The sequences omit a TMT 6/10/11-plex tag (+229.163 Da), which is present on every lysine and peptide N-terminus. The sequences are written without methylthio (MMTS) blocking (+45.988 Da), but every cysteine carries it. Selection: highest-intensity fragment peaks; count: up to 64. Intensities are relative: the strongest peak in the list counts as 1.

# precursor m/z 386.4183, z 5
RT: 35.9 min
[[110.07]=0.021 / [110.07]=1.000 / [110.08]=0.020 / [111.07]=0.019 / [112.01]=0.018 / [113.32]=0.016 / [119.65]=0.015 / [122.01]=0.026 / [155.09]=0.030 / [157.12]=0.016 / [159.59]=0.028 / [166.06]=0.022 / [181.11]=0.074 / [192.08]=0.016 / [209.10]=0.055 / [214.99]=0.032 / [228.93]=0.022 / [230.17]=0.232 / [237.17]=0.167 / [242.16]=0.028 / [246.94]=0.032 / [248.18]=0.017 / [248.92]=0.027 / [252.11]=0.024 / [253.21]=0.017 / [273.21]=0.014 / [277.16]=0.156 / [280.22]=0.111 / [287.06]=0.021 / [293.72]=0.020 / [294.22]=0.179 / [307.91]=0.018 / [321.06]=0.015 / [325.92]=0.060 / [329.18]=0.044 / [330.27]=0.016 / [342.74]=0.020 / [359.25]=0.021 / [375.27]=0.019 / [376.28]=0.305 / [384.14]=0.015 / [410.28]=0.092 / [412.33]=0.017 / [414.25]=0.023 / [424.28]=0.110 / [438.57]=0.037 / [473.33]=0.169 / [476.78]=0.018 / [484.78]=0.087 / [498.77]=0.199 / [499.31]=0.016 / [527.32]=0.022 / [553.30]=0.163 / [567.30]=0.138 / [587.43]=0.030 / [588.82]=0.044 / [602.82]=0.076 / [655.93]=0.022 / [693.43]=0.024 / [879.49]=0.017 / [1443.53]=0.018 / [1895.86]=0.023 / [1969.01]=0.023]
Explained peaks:
| m/z | ion |
|---|---|
| 376.28 | y1 +K |
| 473.33 | y2 +P |
| 237.17 | y2++ |
| 587.43 | b1 +K |
| 294.22 | b1++ |
| 342.74 | b2++ +P |
| 424.28 | b3++ +Y |
| 498.77 | b4++ +C |
| 567.30 | b5++ +H |
| 602.82 | b6++ +A |
| 359.25 | y1-NH3 |
| 181.11 | internal-HA-CO |
| 209.10 | internal-HA |
| 252.11 | internal-HN |
| 287.06 | internal-CH |
| 110.07 | H immonium |
| 230.17 | tag ion |
Sequence: KPYCHAHNPK 99%
Precursor error: +1.1 ppm
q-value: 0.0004
Protein's organism: Oryctolagus cuniculus
Observed mass: 1927.055 Da
Stretches of unproven order: H7-N8

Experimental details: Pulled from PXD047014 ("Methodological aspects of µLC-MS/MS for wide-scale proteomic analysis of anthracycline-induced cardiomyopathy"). Sample source (organism): Oryctolagus cuniculus. Recorded for this sample: strain: New Zealand White; material: left ventricular myocardium; tmt channels: daunorubicin-treated and saline control, 3 animals each. For digestion, trypsin was used. Fragmentation by HCD; spectra measured on Q Exactive.